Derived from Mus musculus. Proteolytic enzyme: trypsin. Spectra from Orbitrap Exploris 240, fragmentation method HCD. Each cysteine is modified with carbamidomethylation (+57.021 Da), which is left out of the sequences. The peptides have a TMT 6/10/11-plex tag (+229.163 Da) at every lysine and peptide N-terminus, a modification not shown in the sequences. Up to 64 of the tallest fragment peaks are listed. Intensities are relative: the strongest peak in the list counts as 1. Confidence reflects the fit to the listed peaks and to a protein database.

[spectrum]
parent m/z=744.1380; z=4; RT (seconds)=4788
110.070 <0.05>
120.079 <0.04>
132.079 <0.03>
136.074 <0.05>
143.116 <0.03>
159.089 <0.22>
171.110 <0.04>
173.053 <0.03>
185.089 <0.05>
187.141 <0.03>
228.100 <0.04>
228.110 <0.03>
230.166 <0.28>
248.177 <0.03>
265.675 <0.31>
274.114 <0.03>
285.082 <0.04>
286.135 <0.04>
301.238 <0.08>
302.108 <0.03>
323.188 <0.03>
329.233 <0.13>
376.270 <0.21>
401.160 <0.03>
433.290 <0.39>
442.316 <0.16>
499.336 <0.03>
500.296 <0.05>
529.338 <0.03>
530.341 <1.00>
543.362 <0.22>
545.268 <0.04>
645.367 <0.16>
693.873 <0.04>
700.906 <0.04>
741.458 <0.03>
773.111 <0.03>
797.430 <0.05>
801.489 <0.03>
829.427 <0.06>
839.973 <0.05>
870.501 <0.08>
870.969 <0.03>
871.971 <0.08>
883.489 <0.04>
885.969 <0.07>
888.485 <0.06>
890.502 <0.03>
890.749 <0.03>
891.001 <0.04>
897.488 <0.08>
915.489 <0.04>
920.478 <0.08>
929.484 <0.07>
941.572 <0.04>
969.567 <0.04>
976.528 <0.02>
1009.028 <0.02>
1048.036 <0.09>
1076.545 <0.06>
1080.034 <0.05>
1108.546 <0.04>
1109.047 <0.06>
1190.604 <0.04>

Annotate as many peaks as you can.
143.116 -> internal GL-CO; 159.089 -> imm W; 171.110 -> internal GL; 173.053 -> internal DG; 185.089 -> internal PS; 230.166 -> whole tag; 265.675 -> y3++; 274.114 -> internal SW; 286.135 -> internal DGL; 301.238 -> a1; 302.108 -> internal WD; 323.188 -> y4++; 329.233 -> b1; 376.270 -> y1; 401.160 -> internal DGLD; 433.290 -> y2; 442.316 -> b2; 530.341 -> y3; 543.362 -> b3; 645.367 -> y4; 693.873 -> b10++; 741.458 -> b5; 829.427 -> b13++; 870.501 -> b6; 885.969 -> b14++; 920.478 -> b15-H2O++; 929.484 -> b15++; 941.572 -> a7; 969.567 -> b7; 1080.034 -> b17++; 1108.546 -> b18++; 1109.047 -> b18++ iso1

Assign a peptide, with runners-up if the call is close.
1. VLTPTQ(+0.98)VM(+15.99)NRPSSISWDGLDPGK	0.95

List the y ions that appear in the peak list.
y1, y2, y3 and y4.

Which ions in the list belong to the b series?
b1, b2, b3, b5, b6, b7, b10, b13, b14, b15, b17 and b18.